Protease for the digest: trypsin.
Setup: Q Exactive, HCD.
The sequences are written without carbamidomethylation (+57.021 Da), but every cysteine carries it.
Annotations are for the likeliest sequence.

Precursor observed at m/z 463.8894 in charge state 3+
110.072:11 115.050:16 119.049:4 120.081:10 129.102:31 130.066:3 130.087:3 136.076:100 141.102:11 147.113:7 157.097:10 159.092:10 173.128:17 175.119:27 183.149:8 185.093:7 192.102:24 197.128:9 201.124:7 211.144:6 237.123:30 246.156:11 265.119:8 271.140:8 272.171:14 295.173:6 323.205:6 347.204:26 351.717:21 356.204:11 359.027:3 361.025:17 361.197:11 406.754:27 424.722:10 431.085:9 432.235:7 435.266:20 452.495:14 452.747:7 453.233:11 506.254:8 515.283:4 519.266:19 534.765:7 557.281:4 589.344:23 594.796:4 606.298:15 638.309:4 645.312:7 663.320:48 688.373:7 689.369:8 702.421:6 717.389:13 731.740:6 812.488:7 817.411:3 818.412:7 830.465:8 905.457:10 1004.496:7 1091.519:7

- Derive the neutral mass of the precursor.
  That works out to 1388.646 Da: (m/z − 1.00728) × 3.

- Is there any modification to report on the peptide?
  Yes - a diglycine remnant of ubiquitin on K5.

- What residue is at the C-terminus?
  The residue is arginine (R).

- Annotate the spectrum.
  136.076: imm(Y); 159.092: imm(W); 175.119: y_1; 237.123: a_2; 265.119: b_2; 361.197: y_2; 432.235: y_3; 453.233: y_7++; 519.266: y_4; 534.765: y_8++; 606.298: y_5; 645.312: y_6-H2O; 663.320: y_6; 905.457: y_7

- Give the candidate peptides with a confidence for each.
  YTGYK[GG]GSSAWR (prob. 99%)

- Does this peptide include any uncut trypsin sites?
  Count: 0.

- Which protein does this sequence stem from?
  ERO1-like protein beta (Ero1b, Q8R2E9), residues 187 to 197.

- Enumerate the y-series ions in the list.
  y1, y2, y3, y4, y5, y6, y7 and y8.

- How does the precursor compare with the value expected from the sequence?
  That is an error of -0.7 ppm, since the calculated m/z is 463.8897.